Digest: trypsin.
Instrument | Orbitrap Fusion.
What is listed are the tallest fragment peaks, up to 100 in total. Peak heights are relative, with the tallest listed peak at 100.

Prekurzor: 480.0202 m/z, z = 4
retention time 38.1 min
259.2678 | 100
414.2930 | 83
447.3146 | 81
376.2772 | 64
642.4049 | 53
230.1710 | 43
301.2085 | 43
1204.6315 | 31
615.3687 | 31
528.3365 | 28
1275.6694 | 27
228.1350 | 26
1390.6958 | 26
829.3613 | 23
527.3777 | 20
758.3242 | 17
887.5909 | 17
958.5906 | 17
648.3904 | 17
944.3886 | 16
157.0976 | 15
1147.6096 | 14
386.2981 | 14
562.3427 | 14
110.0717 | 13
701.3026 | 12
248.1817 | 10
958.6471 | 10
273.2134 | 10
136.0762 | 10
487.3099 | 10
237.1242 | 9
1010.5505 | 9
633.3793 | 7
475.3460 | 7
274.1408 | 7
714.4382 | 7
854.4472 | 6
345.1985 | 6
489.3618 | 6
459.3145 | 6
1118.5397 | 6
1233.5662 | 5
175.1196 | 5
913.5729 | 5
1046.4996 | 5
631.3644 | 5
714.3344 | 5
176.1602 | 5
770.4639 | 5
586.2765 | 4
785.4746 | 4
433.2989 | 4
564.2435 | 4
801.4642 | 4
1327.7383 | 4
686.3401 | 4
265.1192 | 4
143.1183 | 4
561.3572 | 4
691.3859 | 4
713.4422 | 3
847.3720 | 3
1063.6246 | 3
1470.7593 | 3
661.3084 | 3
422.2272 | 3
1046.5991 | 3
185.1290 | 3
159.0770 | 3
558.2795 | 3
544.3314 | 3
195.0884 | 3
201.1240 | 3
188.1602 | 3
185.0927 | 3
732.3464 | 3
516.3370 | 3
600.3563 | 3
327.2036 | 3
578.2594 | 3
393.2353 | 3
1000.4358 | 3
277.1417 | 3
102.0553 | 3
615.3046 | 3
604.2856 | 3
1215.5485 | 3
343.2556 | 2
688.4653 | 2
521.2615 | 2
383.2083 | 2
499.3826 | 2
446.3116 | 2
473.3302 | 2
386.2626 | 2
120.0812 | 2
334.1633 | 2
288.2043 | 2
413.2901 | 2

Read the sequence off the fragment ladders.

The precursor ion at m/z 480.0202 carries charge 4+, so its neutral mass is 1916.052 Da.

With water plus a proton (19.018) as the starting point, the y ladder from the C-terminus reads:
y1 376.2772: +357.2594 = K(+229.16)
y2 447.3146: +71.0374 = A
y3 562.3427: +115.0281 = perhaps D
y4 691.3859: +129.0432 = E
y5 854.4472: +163.0613 = Y
y6 1010.5505: +156.1033 = R
y7 1147.6096: +137.0591 = H
y8 1204.6315: +57.0219 = G
y9 1275.6694: +71.0379 = A
y10 1390.6958: +115.0264 = perhaps D
Last y -> MH+ (whole peptide): 526.36 = a stretch of undetermined residues

In the b series, reading runs from the N-terminus and begins at a proton (1.007):
b1 301.2085: +300.2012 = A with the terminal +229.16
b2 414.2930: +113.0845 = L/I
b3 527.3777: +113.0847 = L/I
b4 642.4049: +115.0272 = perhaps D
b5 713.4422: +71.0373 = A
b6 770.4639: +57.0217 = G
b8 1063.6246: +293.1607 = maybe H + R; order not shown
b? 1470.7593: +407.1347 = a stretch of undetermined residues
Beyond the last b ion, up to the whole peptide (MH+, less water): 428.29 = maybe A + K(+229.16); order not shown

Putting the steps together: [+229.1629]-ALL[115.0272 Da]AGHRYE[115.0281 Da]AK[+229.1629]. This is not a full sequence. Mass does not tell L from I, so L stands for either.

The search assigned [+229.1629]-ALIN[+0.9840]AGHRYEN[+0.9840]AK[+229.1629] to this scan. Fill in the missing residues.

- N[+0.9840]: calculated 115.027, observed 115.0272
- N[+0.9840]: calculated 115.027, observed 115.0281
The whole peptide comes to 1916.052 Da, against 1916.052 measured.

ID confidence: 99%
Interpreted peaks: 376.2772 (y1); 447.3146 (y2); 562.3427 (y3); 691.3859 (y4); 854.4472 (y5); 1010.5505 (y6); 1147.6096 (y7); 383.2083 (y7^3); 1204.6315 (y8); 1275.6694 (y9); 1390.6958 (y10); 301.2085 (b1); 414.2930 (b2); 527.3777 (b3); 642.4049 (b4); 713.4422 (b5); 770.4639 (b6); 1063.6246 (b8); 1470.7593 (b11); 544.3314 (y3-H2O); 1046.5991 (b8-NH3); 273.2134 (a1); 386.2981 (a2); 499.3826 (a3); 195.0884 (int GH); 422.2272 (int AGHR); 564.2435 (int RYEN[+0.9840]); 586.2765 (int HRYE); 102.0553 (E immonium); 110.0717 (H immonium); 136.0762 (Y immonium); 230.1710 (tag ion)